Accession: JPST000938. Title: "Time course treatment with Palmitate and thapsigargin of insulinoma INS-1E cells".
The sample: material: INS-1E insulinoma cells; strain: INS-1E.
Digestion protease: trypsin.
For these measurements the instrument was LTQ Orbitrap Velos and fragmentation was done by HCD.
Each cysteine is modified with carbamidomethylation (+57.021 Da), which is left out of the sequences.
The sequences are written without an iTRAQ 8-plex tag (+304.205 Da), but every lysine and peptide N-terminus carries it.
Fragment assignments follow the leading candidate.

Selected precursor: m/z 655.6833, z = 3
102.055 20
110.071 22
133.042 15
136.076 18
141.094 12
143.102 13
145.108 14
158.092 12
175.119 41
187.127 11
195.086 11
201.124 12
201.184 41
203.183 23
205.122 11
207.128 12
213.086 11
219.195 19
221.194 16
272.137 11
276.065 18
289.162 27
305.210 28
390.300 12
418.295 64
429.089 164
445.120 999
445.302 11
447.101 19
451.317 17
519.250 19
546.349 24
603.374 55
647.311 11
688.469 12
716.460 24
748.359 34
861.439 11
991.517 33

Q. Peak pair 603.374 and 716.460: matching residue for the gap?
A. The gap amounts to 113.086; the matching residue is leucine or isoleucine (L/I) at residue mass 113.084.

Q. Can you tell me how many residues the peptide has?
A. Residue count: 14.

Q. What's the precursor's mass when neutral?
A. Taking the proton mass 1.00728 off the m/z and then multiplying by 3 gives 1964.028 Da.

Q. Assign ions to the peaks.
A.
y1+	175.119
y2+	289.162
y4+	519.250
y5+	647.311
y6+	748.359
y7+	861.439
b1+	418.295
b2+	546.349
b3+	603.374
b4+	716.460
b6+	991.517
y1-NH3+	158.092
y2-NH3+	272.137
a1+	390.300
a4+	688.469
imm E	102.055
imm C(cam)	133.042
whole tag	305.210

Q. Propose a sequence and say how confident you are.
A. LQGLCDLLTQTENR
Confidence: 0.99